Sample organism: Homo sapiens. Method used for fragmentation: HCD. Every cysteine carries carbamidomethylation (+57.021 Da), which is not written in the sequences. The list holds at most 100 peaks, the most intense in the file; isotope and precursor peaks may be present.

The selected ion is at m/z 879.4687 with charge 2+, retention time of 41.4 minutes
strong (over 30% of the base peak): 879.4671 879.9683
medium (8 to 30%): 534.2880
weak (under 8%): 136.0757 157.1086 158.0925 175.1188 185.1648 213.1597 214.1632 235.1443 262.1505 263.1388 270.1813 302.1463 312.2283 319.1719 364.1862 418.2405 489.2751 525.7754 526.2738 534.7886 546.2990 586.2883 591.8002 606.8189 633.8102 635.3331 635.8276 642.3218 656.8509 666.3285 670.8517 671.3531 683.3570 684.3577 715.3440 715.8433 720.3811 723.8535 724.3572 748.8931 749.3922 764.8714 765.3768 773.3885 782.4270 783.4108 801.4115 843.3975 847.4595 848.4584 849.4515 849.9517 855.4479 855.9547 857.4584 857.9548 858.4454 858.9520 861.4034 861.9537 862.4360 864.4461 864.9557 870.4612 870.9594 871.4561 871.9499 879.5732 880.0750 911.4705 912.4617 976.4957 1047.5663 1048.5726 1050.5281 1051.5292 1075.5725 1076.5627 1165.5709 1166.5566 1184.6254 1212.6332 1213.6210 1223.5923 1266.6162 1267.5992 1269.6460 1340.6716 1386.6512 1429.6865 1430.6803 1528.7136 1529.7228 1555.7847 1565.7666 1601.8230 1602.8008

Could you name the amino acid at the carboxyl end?
Arginine, written R.

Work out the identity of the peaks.
136.08 = imm(Y) | 157.11 = y1-H2O | 158.09 = y1-NH3 | 175.12 = y1 | 185.16 = a2 | 213.16 = b2 | 214.16 = b2 M+1 | 235.14 = internal VY-CO | 262.15 = y2 | 263.14 = internal VY | 302.15 = y3-NH3 | 312.23 = b3 | 319.17 = y3 | 364.19 = internal VYT | 418.24 = y4 | 489.28 = y5 | 525.78 = y10-NH3++ | 526.27 = y10-NH3++ M+1 | 534.29 = y10++ | 534.79 = y10++ M+1 | 546.30 = y6 | 591.80 = y11++ | 606.82 = b10++ | 633.81 = y12-NH3++ | 635.33 = b11++ | 642.32 = y12++ | 666.33 = y7-NH3 | 670.85 = b12++ | 671.35 = b12++ M+1 | 683.36 = y7 | 684.36 = y7 M+1 | 715.34 = y13-NH3++ | 715.84 = y13-NH3++ M+1 | 720.38 = b13++ | 723.85 = y13++ | 724.36 = y13++ M+1 | 748.89 = b14++ | 749.39 = b14++ M+1 | 764.87 = y14-NH3++ | 765.38 = y14-NH3++ M+1 | 773.39 = y14++ | 782.43 = y8 | 783.41 = b15-H2O++ | 847.46 = b7 | 848.46 = b7 M+1 | 870.46 = p-H2O++ | 870.96 = p-NH3++ | 871.46 = p-NH3++ M+1 | 871.95 = p-NH3++ M+2 | 879.47 = p++ | 879.97 = p++ M+1 | 911.47 = y9 | 976.50 = b8 | 1050.53 = y10-NH3 | 1051.53 = y10-NH3 M+1 | 1075.57 = b9 | 1165.57 = y11-NH3 | 1212.63 = b10 | 1266.62 = y12-NH3 | 1269.65 = b11 | 1340.67 = b12 | 1429.69 = y13-NH3 | 1430.68 = y13-NH3 M+1

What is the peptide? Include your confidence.
IVVYTDREVHGAVGSR
Confidence: 99%

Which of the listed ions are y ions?
y1, y2, y3, y4, y5, y6, y7, y8, y9, y10, y11, y12, y13 and y14.

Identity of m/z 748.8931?
m/z 748.8931 is identified as b14++, representing the first 14 residues (IVVYTDREVHGAVG), charge 2+.

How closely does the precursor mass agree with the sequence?
With a calculated m/z of 879.4683, the error comes to +0.5 ppm.